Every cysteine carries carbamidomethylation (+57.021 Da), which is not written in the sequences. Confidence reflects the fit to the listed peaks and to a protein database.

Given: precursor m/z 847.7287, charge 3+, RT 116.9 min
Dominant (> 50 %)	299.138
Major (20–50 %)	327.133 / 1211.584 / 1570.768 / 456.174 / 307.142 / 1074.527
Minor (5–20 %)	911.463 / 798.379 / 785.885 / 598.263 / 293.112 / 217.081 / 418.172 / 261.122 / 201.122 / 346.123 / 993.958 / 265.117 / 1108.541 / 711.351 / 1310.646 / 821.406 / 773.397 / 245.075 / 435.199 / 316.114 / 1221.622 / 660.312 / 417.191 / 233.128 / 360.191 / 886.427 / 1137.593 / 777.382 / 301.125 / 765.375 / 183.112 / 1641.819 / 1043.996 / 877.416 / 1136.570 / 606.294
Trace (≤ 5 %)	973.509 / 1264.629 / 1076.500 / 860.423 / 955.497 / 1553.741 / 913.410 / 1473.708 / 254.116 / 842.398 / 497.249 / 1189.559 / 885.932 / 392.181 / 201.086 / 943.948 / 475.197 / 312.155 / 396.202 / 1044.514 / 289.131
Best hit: YYEVTDEAPYVHYLSLYQCK
Confidence in the match: 0.99
Other candidates: -
Mods: only the fixed ones | Calculated monoisotopic mass: 2540.1570 Da | Mass error: +2.9 ppm | Share of listed intensity explained: 86% | Neutral mass: 2540.164 Da | Order taken from the database: T5-D6, C19-K20
Annotation:
183.112  int(VT-H2O)
201.086  int(EA)
201.122  int(VT)
217.081  int(TD)
233.128  int(PY-CO)
245.075  int(DE)
261.122  int(PY)
265.117  int(YE-CO)
289.131  y2-H2O
293.112  int(YE)
299.138  a2
307.142  y2
316.114  int(DEA)
327.133  b2
346.123  int(TDE)
360.191  int(PYV)
392.181  int(YEV)
417.191  y3-H2O
418.172  y3-NH3
435.199  y3
456.174  b3
497.249  int(PYVH)
598.263  y4
606.294  y9++
660.312  int(PYVHY)
711.351  y5
773.397  int(PYVHYL)
777.382  y12-NH3++
785.885  y12++
798.379  y6
821.406  y13++
877.416  y14-NH3++
885.932  y14++
886.427  y14++ iso1
911.463  y7
993.958  y16++
1074.527  y8
1189.559  y19++
1211.584  y9
1310.646  y10
1473.708  y11
1553.741  y12-NH3
1570.768  y12
1641.819  y13

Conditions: Taxon: Mytilus edulis. Sample details: material: digestive gland mitochondria; extract: phosphoprotein enrichment; treatment: normoxic control. The digesting enzyme was trypsin. The experiment used Q Exactive as its mass spectrometer.